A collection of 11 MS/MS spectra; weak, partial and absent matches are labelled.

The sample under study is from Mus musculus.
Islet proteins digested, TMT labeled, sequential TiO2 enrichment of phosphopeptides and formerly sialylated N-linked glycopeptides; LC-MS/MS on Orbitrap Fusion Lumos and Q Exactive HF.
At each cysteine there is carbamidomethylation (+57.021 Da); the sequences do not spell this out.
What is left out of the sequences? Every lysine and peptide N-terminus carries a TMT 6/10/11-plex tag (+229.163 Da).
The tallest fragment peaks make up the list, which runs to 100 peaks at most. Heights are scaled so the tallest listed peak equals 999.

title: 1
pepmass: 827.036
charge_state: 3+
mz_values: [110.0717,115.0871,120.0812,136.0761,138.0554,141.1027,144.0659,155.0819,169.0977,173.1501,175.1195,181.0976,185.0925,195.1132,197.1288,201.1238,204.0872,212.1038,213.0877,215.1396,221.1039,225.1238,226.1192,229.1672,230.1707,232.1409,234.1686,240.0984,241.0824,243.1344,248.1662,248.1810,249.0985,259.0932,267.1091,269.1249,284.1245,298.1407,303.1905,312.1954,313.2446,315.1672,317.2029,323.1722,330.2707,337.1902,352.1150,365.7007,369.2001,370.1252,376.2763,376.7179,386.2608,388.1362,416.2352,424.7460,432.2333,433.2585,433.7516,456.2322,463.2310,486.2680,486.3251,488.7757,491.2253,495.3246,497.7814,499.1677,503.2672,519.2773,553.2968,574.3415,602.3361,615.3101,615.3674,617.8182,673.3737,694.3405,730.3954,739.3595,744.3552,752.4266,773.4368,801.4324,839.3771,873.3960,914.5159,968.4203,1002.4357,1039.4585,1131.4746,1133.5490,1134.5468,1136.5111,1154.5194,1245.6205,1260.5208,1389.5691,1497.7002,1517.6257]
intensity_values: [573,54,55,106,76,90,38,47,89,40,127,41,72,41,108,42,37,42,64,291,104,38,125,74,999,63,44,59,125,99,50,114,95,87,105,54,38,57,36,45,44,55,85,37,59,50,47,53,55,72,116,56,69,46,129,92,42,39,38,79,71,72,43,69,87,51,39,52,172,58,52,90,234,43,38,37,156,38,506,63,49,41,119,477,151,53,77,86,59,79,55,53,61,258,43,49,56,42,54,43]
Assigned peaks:
y1+	175.1195
y2+	232.1409
y3+	369.2001
y4+	456.2322
b2+	416.2352
b3+	503.2672
b4+	602.3361
b5+	673.3737
b6+	730.3954
b7+	801.4324
b8+	914.5159
b11+	1245.6205
y8-H3PO4+	839.3771
y9-H3PO4+	968.4203
y10-H3PO4+	1039.4585
y11-H3PO4+	1136.5111
a4+	574.3415
a7+	773.4368
internal-DPA	284.1245
internal-PAE	298.1407
internal-SVAG	315.1672
imm H	110.0717
intact tag	230.1707
Best hit: ADSVAGAIQ[Deamidated]SDPAEGS[Phospho]QESHGR
How sure: 0.85
Other candidates: ADSVAGAIQ[Deamidated]SDPAEGSQES[Phospho]HGR [0.15]
Order taken from the database: A1-D2, Q9-D11, P12-E18

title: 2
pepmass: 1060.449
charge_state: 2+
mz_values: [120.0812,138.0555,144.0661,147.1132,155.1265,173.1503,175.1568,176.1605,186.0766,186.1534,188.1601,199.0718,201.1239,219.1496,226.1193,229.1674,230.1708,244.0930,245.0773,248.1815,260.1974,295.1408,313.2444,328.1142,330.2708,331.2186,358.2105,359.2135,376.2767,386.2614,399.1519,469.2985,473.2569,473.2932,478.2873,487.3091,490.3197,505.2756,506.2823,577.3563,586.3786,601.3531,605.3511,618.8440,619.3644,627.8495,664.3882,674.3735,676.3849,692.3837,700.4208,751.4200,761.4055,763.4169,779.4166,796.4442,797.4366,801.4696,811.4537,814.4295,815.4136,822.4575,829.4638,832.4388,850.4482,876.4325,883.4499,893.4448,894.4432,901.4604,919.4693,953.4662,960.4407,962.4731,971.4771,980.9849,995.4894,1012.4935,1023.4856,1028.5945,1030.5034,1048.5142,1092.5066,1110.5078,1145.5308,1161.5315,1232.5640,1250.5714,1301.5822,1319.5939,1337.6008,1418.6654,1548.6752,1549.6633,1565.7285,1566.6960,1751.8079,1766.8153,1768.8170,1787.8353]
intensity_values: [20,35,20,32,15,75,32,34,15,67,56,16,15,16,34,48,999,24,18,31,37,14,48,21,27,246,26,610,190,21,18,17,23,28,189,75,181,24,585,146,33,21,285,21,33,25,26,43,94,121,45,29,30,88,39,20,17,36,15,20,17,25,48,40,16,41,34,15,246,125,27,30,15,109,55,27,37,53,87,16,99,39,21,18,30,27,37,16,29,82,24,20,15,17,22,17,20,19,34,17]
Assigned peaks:
y1+	376.2767
y2+	490.3197
y3+	619.3644
y4+	676.3849
y5+	763.4169
b1+	359.2135
b2+	506.2823
b3+	605.3511
b4+	692.3837
b5+	779.4166
b6+	894.4432
b7+	1023.4856
y2-NH3+	473.2932
y3-H2O+	601.3531
y6-H3PO4+	832.4388
b4-H2O+	674.3735
b5-H2O+	761.4055
b6-H2O+	876.4325
b8-H3PO4+	1092.5066
a1+	331.2186
a2+	478.2873
a3+	577.3563
a4+	664.3882
a5+	751.4200
a7+	995.4894
internal-EN	244.0930
internal-DE	245.0773
imm F	120.0812
intact tag	230.1708
Best hit: EFVSSDES[Phospho]S[Phospho]SGENK
How sure: 0.85
Order taken from the database: none

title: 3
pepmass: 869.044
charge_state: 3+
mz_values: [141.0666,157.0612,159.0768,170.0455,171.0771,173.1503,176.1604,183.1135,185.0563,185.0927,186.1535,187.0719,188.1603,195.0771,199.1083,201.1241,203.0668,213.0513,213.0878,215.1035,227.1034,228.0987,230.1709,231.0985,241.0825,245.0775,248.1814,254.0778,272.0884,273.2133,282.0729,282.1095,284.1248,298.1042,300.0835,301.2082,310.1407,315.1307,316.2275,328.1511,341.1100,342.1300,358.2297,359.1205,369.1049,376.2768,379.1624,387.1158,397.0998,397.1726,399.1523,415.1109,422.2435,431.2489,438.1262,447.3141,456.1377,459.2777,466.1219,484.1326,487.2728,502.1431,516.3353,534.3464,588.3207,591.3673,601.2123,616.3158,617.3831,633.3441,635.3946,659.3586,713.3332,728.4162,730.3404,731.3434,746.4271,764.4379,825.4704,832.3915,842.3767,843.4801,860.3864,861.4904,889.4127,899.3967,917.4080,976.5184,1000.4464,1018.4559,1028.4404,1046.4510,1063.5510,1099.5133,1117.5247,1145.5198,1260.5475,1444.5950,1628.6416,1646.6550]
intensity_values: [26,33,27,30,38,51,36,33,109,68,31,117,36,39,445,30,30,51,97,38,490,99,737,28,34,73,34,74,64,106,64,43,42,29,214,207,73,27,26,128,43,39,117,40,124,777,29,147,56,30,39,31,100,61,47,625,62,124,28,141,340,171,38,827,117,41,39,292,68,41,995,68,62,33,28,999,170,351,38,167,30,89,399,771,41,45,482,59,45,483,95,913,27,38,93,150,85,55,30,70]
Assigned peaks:
y1+	376.2768
y2+	447.3141
y3+	534.3464
y4+	635.3946
y5+	764.4379
y6+	861.4904
y6++	431.2489
y7+	976.5184
y8+	1063.5510
b1+	301.2082
b2+	358.2297
b3+	487.2728
b4+	616.3158
b5+	731.3434
b6+	860.3864
b7+	917.4080
b8+	1046.4510
b9+	1145.5198
b10+	1260.5475
y3-H2O+	516.3353
y4-H2O+	617.3831
y5-H2O+	746.4271
y6-H2O+	843.4801
y6-H2O++	422.2435
b5-H2O+	713.3332
b6-H2O+	842.3767
b7-H2O+	899.3967
b8-H2O+	1028.4404
b12-H3PO4+	1444.5950
b14-H3PO4+	1646.6550
a1+	273.2133
a3+	459.2777
a4+	588.3207
a6+	832.3915
a7+	889.4127
a8+	1018.4559
a9+	1117.5247
internal-SA-H2O	141.0666
internal-SA	159.0768
internal-DS-H2O	185.0563
internal-DP-CO	185.0927
internal-GE	187.0719
internal-PE-CO	199.1083
internal-DS	203.0668
internal-DP	213.0878
internal-VD	215.1035
internal-PE	227.1034
internal-ET	231.0985
internal-ED	245.0775
internal-PET-H2O	310.1407
internal-PET	328.1511
internal-DPE	342.1300
intact tag	230.1709
Best hit: AGEEDEGEVDS[Phospho]DSDPETSAK
How sure: 0.85
Other candidates: AGEEDEGEVDSDS[Phospho]DPETSAK [0.10]
Order taken from the database: S11-D12

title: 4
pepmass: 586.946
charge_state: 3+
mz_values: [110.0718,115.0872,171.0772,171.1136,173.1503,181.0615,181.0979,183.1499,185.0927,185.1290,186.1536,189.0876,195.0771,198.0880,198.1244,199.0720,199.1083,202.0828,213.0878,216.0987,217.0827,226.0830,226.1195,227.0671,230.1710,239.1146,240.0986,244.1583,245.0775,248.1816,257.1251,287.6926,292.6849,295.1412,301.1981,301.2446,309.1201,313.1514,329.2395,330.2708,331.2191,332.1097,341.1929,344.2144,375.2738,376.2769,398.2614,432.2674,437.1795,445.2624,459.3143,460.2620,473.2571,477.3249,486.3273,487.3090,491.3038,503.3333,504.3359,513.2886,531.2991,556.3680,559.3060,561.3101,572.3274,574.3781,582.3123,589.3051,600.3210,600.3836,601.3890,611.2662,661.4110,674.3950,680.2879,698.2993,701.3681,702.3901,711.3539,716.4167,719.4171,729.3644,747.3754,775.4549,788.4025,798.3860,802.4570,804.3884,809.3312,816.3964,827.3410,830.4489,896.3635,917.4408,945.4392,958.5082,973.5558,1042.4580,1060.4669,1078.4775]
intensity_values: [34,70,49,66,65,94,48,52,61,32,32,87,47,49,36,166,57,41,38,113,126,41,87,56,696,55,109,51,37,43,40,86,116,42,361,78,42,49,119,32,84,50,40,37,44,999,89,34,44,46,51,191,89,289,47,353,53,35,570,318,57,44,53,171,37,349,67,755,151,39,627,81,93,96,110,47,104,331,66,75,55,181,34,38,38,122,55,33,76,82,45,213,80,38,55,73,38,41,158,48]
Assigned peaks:
y1+	376.2769
y2+	504.3359
y3+	601.3890
y3++	301.1981
y4+	716.4167
b1+	329.2395
b3+	611.2662
b4+	698.2993
b5+	827.3410
y2-H2O+	486.3273
y2-NH3+	487.3090
y2-NH3++	244.1583
y3-NH3++	292.6849
b2-H3PO4+	398.2614
b3-H3PO4+	513.2886
b4-H3PO4+	600.3210
b4-H2O+	680.2879
b5-H3PO4+	729.3644
b5-H2O+	809.3312
b6-H3PO4+	816.3964
b6-H2O+	896.3635
b7-H3PO4+	945.4392
b8-H3PO4+	1060.4669
a1+	301.2446
internal-DP-CO	185.0927
internal-SE-CO	189.0876
internal-PQ-CO	198.1244
internal-SE-H2O	199.0720
internal-DP	213.0878
internal-SE	217.0827
internal-PQ	226.1195
internal-ED-H2O	227.0671
internal-ED	245.0775
internal-DSE	332.1097
intact tag	230.1710
Best hit: VS[Phospho]DSESEDPQK
How sure: 0.95
Order taken from the database: S2-D3, S6-E7

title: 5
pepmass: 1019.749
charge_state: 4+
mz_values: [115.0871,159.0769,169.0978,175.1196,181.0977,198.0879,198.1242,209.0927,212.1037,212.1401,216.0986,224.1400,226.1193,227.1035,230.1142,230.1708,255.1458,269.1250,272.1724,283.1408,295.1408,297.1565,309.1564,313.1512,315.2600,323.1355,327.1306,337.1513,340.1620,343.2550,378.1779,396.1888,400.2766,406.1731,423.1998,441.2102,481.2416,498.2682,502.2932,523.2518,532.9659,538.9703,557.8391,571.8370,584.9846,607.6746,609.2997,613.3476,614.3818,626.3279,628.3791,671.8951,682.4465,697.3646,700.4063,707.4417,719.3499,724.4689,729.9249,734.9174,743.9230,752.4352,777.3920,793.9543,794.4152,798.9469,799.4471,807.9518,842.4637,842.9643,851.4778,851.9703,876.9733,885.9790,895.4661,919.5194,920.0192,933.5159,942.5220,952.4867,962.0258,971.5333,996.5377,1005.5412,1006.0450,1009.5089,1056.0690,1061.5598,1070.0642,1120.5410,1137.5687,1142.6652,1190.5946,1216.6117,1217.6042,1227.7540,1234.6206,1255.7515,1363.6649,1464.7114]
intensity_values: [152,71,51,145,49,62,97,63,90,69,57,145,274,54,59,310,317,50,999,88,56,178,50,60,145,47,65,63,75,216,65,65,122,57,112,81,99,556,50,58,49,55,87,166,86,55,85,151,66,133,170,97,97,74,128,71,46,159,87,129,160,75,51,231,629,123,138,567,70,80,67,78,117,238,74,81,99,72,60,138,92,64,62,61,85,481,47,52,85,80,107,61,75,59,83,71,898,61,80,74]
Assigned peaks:
y1+	175.1196
y2+	272.1724
y4+	498.2682
y5+	626.3279
y6+	697.3646
y7+	794.4152
y8+	895.4661
y9+	952.4867
y10+	1009.5089
y11+	1137.5687
y12+	1234.6206
y13+	1363.6649
y14+	1464.7114
b1+	343.2550
b2+	400.2766
b5+	724.4689
b9+	1142.6652
b9++	571.8370
b10+	1255.7515
b10++	628.3791
b11++	671.8951
b12++	700.4063
y2-NH3+	255.1458
y4-NH3+	481.2416
y5-NH3+	609.2997
y7-NH3+	777.3920
y11-NH3+	1120.5410
y12-H2O+	1216.6117
y12-NH3+	1217.6042
b5-NH3+	707.4417
b13-H3PO4++	734.9174
b14-H3PO4++	798.9469
b15-H3PO4++	842.4637
b16-H3PO4++	885.9790
b17-H3PO4++	942.5220
a1+	315.2600
a10+	1227.7540
internal-GT	159.0769
internal-PA	169.0978
internal-QS-H2O	198.0879
internal-PQ-CO	198.1242
internal-EP-H2O	209.0927
internal-AGT-H2O	212.1037
internal-QS	216.0986
internal-PQ	226.1193
internal-EP	227.1035
internal-AGT	230.1142
internal-PQG	283.1408
internal-PAQ	297.1565
internal-GGTP	313.1512
internal-PQGG	340.1620
internal-PQGGT	441.2102
internal-PAQPE	523.2518
intact tag	230.1708
b14-H3PO4++ isotope	799.4471
b15-H3PO4++ isotope	842.9643
Best hit: LGPARPPSHLSGS[Phospho]QSSLGSEAGTGATEPQGGTPAQPEPR
How sure: 0.35
Other candidates: LGPARPPSHLSGSQS[Phospho]SLGSEAGTGATEPQGGTPAQPEPR [0.30]; LGPARPPSHLSGSQSS[Phospho]LGSEAGTGATEPQGGTPAQPEPR [0.25]

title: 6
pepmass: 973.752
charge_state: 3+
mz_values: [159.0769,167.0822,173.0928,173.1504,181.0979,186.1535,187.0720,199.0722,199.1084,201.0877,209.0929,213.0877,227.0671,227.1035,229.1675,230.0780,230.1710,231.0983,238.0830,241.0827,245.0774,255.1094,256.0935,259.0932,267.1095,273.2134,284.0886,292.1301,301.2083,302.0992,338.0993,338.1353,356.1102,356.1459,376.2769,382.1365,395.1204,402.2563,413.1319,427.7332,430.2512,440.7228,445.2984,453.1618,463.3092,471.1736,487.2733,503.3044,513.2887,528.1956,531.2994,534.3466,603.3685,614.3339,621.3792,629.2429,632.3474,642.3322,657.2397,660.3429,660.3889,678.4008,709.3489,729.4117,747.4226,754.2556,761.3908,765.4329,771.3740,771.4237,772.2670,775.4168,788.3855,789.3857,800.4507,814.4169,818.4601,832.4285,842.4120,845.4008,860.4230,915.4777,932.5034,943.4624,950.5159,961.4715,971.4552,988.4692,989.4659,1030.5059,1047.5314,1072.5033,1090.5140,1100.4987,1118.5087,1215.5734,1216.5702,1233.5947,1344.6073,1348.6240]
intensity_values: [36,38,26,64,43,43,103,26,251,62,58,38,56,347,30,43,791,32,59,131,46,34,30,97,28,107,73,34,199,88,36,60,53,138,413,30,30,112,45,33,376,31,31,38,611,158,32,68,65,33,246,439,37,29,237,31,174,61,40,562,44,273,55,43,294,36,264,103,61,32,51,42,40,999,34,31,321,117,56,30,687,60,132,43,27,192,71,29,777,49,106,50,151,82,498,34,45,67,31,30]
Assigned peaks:
y1+	376.2769
y2+	463.3092
y3+	534.3466
y4+	621.3792
y5+	678.4008
y6+	845.4008
b1+	301.2083
b2+	430.2512
b3+	531.2994
b4+	660.3429
b5+	789.3857
b6+	860.4230
b7+	989.4659
b8+	1118.5087
b10+	1344.6073
y2-H2O+	445.2984
y4-H2O+	603.3685
y5-H2O+	660.3889
y6-H3PO4+	747.4226
y7-H3PO4+	818.4601
y8-H3PO4+	932.5034
y9-H3PO4+	1047.5314
y11-H3PO4+	1233.5947
y12-H3PO4+	1348.6240
b3-H2O+	513.2887
b4-H2O+	642.3322
b5-H2O+	771.3740
b6-H2O+	842.4120
b7-H2O+	971.4552
b8-H2O+	1100.4987
a1+	273.2134
a2+	402.2563
a3+	503.3044
a4+	632.3474
a5+	761.3908
a6+	832.4285
a7+	961.4715
a8+	1090.5140
internal-SA	159.0769
internal-EA-CO	173.0928
internal-GE	187.0720
internal-EP-CO	199.1084
internal-EA	201.0877
internal-EP-H2O	209.0929
internal-ET-H2O	213.0877
internal-ED-H2O	227.0671
internal-EP	227.1035
internal-DN	230.0780
internal-ET	231.0983
internal-EE-H2O	241.0827
internal-ED	245.0774
internal-EE	259.0932
internal-EDG-H2O	284.0886
internal-EDG	302.0992
internal-EEP-H2O	338.1353
internal-EEP	356.1459
internal-PEED	471.1736
internal-PEEDG	528.1956
internal-PEEDGE	657.2397
intact tag	230.1710
Best hit: AETEEAEEPEEDGEDNAS[Phospho]GSASK
How sure: 0.99
Order taken from the database: P9-E10, E11-A17

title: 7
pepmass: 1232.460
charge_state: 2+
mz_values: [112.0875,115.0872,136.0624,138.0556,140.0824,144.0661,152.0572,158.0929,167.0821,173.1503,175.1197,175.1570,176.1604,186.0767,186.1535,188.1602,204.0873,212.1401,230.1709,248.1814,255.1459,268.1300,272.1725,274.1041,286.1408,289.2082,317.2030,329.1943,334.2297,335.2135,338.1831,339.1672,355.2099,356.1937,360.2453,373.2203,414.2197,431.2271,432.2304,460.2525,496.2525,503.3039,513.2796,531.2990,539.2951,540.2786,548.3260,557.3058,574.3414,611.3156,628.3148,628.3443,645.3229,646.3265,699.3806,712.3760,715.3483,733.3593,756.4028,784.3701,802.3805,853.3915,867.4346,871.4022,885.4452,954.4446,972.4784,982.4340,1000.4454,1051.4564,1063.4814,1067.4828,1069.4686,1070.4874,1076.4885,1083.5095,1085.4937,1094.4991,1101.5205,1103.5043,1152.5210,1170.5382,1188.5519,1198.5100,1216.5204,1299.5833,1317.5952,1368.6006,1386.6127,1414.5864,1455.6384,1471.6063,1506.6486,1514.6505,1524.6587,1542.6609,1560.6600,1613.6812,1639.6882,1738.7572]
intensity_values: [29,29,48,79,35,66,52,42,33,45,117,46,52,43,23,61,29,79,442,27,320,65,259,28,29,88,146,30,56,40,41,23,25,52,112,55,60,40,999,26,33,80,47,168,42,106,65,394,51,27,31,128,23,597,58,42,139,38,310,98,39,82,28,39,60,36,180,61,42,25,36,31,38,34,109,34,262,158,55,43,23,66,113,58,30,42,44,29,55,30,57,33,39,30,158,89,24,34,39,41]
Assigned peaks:
y1+	175.1197
y2+	272.1725
y3+	373.2203
y4+	460.2525
y5+	557.3058
y6+	628.3443
y7+	699.3806
y8+	756.4028
y9+	885.4452
y10+	972.4784
y11+	1101.5205
y12+	1188.5519
y13+	1317.5952
b1+	317.2030
b2+	432.2304
b3+	531.2990
b4+	646.3265
y1-NH3+	158.0929
y2-NH3+	255.1459
y3-H2O+	355.2099
y3-NH3+	356.1937
y5-H2O+	539.2951
y5-NH3+	540.2786
y6-NH3+	611.3156
y9-H2O+	867.4346
y11-H2O+	1083.5095
y12-H2O+	1170.5382
y13-H2O+	1299.5833
y14-H3PO4+	1386.6127
b2-H2O+	414.2197
b4-H2O+	628.3148
b5-H3PO4+	715.3483
a1+	289.2082
a3+	503.3039
internal-PST-H2O	268.1300
internal-SEG	274.1041
internal-PST	286.1408
imm R-NH3	112.0875
intact tag	230.1709
Best hit: SDVDS[Phospho]S[Phospho]S[Phospho]ESESEGAAPSTPR
How sure: 0.70
Other candidates: SDVDSS[Phospho]S[Phospho]ES[Phospho]ESEGAAPSTPR [0.20]

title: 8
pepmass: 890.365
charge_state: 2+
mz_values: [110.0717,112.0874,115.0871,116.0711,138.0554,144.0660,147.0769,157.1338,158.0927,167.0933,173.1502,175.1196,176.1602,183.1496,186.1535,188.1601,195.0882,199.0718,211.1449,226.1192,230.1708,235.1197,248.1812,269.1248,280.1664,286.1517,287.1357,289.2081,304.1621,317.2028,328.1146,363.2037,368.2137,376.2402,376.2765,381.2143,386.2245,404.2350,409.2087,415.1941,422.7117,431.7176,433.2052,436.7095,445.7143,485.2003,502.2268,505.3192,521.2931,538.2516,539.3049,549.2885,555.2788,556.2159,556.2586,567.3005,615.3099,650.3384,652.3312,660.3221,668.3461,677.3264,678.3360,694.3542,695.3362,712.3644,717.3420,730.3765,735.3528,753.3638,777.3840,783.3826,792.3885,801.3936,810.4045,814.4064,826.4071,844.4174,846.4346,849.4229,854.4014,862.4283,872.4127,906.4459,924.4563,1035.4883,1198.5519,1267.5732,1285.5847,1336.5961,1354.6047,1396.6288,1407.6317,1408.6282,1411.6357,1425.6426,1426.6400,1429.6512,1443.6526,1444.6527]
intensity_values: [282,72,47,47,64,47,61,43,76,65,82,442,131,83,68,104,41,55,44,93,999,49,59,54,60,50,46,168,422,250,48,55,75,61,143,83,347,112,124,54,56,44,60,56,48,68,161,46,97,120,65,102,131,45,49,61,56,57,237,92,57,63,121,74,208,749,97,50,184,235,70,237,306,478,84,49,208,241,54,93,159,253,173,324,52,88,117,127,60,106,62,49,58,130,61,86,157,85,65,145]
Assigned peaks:
y1+	175.1196
y2+	304.1621
y3+	433.2052
b1+	317.2028
y1-NH3+	158.0927
y2-H2O+	286.1517
y2-NH3+	287.1357
y3-H2O+	415.1941
y4-H3PO4+	502.2268
y5-H3PO4+	615.3099
y6-H3PO4+	712.3644
y7-H3PO4+	849.4229
y8-H3PO4+	906.4459
y9-H3PO4+	1035.4883
y10-H3PO4+	1198.5519
b2-H3PO4+	386.2245
b3-H3PO4+	549.2885
b4-H3PO4+	678.3360
b5-H3PO4+	735.3528
b6-H3PO4+	872.4127
b6-H3PO4++	436.7095
a1+	289.2081
imm H	110.0717
imm R-NH3	112.0874
intact tag	230.1708
Best hit: SS[Phospho]YEGHPLS[Phospho]EER
How sure: 0.85
Other candidates: S[Phospho]SYEGHPLS[Phospho]EER [0.15]
Order taken from the database: S2-S9

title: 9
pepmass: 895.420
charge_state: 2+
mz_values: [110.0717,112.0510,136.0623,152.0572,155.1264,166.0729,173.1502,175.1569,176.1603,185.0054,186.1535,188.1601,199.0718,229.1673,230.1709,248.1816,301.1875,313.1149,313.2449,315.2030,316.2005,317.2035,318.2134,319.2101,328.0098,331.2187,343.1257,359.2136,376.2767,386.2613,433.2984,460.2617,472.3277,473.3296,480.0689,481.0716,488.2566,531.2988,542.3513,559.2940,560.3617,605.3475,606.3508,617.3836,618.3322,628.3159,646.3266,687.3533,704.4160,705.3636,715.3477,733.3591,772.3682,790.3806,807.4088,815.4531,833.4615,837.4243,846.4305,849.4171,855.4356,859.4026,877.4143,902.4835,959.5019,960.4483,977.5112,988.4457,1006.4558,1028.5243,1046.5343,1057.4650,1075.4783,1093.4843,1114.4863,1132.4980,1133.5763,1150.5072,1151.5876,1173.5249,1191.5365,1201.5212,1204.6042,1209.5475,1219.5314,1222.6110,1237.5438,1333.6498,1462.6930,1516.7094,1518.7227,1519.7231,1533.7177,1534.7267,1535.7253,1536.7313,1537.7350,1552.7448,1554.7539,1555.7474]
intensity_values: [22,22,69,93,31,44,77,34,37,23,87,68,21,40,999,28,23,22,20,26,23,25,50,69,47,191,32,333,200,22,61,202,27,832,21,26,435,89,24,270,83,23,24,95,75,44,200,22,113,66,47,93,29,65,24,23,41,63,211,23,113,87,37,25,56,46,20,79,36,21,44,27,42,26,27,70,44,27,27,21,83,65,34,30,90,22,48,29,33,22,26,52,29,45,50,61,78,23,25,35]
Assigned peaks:
y1+	376.2767
y2+	473.3296
y3+	560.3617
y4+	617.3836
y5+	704.4160
y6+	833.4615
b1+	359.2136
b2+	488.2566
b3+	559.2940
b4+	646.3266
b5+	733.3591
b6+	790.3806
y3-H2O+	542.3513
y6-H2O+	815.4531
y7-H3PO4+	902.4835
y8-H3PO4+	959.5019
y9-H3PO4+	1046.5343
y10-H3PO4+	1133.5763
y11-H3PO4+	1204.6042
y12-H3PO4+	1333.6498
b4-H2O+	628.3159
b5-H2O+	715.3477
b6-H2O+	772.3682
b7-H3PO4+	859.4026
b8-H3PO4+	988.4457
b9-H3PO4+	1075.4783
b10-H3PO4+	1132.4980
b11-H3PO4+	1219.5314
a1+	331.2187
a2+	460.2617
a3+	531.2988
a4+	618.3322
a5+	705.3636
prec-H3PO4++	846.4305
intact tag	230.1709
Best hit: EEASSGS[Phospho]ESGSPK
How sure: 0.85
Other candidates: EEASSGSES[Phospho]GSPK [0.10]
Order taken from the database: none

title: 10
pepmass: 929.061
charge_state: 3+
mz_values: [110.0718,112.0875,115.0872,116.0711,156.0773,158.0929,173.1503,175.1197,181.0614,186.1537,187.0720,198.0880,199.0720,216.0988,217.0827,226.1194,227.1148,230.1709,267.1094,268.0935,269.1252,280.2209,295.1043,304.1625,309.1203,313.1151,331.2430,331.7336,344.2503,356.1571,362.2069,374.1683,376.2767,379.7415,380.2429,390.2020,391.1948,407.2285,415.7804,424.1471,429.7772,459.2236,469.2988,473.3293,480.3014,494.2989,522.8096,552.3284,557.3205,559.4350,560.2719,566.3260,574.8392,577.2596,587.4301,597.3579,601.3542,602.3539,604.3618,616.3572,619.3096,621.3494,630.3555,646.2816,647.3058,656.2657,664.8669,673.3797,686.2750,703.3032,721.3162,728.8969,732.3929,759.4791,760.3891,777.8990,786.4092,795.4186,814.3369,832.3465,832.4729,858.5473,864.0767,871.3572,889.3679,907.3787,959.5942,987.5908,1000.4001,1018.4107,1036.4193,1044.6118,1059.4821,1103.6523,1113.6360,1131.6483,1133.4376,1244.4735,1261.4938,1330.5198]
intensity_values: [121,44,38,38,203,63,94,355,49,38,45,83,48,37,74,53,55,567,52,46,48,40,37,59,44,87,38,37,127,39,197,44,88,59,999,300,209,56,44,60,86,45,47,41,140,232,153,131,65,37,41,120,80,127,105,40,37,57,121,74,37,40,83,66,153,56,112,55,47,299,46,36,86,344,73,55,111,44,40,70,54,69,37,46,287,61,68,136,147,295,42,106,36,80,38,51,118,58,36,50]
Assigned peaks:
y1+	175.1197
y2+	304.1625
y3+	391.1948
y5+	577.2596
b1+	587.4301
b3+	759.4791
b3++	380.2429
b4+	858.5473
b4++	429.7772
b5+	987.5908
b5++	494.2989
b6+	1044.6118
b6++	522.8096
b7+	1131.6483
b7++	566.3260
b8++	630.3555
y1-NH3+	158.0929
y3-NH3+	374.1683
y6-H3PO4+	646.2816
y7-H3PO4+	703.3032
y8-H3PO4+	832.3465
y9-H3PO4+	889.3679
y10-H3PO4+	1018.4107
y12-H3PO4+	1261.4938
b7-H2O+	1113.6360
b7-H2O++	557.3205
b8-H2O++	621.3494
b9-H3PO4++	664.8669
b10-H3PO4++	728.8969
b11-H3PO4++	786.4092
a1+	559.4350
a5+	959.5942
a7+	1103.6523
internal-EG	187.0720
internal-SQ-H2O	198.0880
internal-ES-H2O	199.0720
internal-SQ	216.0988
internal-ES	217.0827
imm R-NH3	112.0875
intact tag	230.1709
Best hit: KGDVEGSQS[Phospho]QDEGEGS[Phospho]GESER
How sure: 0.95
Other candidates: KGDVEGS[Phospho]QSQDEGEGS[Phospho]GESER [0.05]
Order taken from the database: G2-D3, S9-S16, G17-E18

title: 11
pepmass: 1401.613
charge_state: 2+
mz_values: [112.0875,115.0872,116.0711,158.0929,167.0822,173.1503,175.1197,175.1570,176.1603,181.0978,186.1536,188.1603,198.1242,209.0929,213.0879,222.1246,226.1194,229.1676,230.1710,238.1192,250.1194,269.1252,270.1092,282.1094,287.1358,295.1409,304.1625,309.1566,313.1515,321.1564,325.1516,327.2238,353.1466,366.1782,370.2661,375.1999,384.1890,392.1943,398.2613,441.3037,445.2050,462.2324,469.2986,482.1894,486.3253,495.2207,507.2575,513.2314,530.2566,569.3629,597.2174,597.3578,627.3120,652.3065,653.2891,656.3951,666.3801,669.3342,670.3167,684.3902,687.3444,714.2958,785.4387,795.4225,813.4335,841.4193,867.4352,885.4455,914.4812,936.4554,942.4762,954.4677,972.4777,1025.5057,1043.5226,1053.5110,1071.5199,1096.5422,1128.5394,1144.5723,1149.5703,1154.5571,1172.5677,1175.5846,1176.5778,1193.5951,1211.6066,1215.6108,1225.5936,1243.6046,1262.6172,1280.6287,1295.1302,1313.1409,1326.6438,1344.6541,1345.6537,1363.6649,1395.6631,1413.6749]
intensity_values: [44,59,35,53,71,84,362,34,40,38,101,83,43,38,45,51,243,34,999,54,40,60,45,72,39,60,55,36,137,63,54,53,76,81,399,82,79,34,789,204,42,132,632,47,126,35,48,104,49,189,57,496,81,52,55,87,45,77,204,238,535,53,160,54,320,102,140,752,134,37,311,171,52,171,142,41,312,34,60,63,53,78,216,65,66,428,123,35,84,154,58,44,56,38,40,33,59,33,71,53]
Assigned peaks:
y1+	175.1197
y2+	304.1625
y3+	375.1999
y4+	462.2324
y6+	687.3444
y8+	885.4455
b1+	327.2238
b2+	398.2613
b3+	469.2986
b4+	597.3578
b5+	684.3902
b6+	813.4335
b7+	942.4762
b8+	1071.5199
b9+	1172.5677
b10+	1243.6046
b11+	1344.6541
y1-NH3+	158.0929
y2-NH3+	287.1358
y4-NH3+	445.2050
y6-H2O+	669.3342
y6-NH3+	670.3167
y8-H2O+	867.4352
y9-H3PO4+	954.4677
y10-H3PO4+	1025.5057
y11-H3PO4+	1096.5422
y12-H3PO4+	1193.5951
b5-H2O+	666.3801
b6-H2O+	795.4225
b8-H2O+	1053.5110
b9-H2O+	1154.5571
b10-H2O+	1225.5936
b11-H2O+	1326.6438
b12-H3PO4+	1413.6749
a2+	370.2661
a3+	441.3037
a4+	569.3629
a5+	656.3951
a6+	785.4387
a7+	914.4812
a8+	1043.5226
a9+	1144.5723
a10+	1215.6108
internal-PQ-CO	198.1242
internal-PQ	226.1194
internal-PQS-H2O	295.1409
internal-PQS	313.1515
internal-PQSA	384.1890
internal-PQSAE	513.2314
imm R-NH3	112.0875
intact tag	230.1710
Best hit: PAAQSEEETATS[Phospho]PAAS[Phospho]PTPQSAER
How sure: 0.80
Other candidates: PAAQSEEETATS[Phospho]PAASPT[Phospho]PQSAER [0.10]; PAAQSEEETAT[Phospho]SPAAS[Phospho]PTPQSAER [0.05]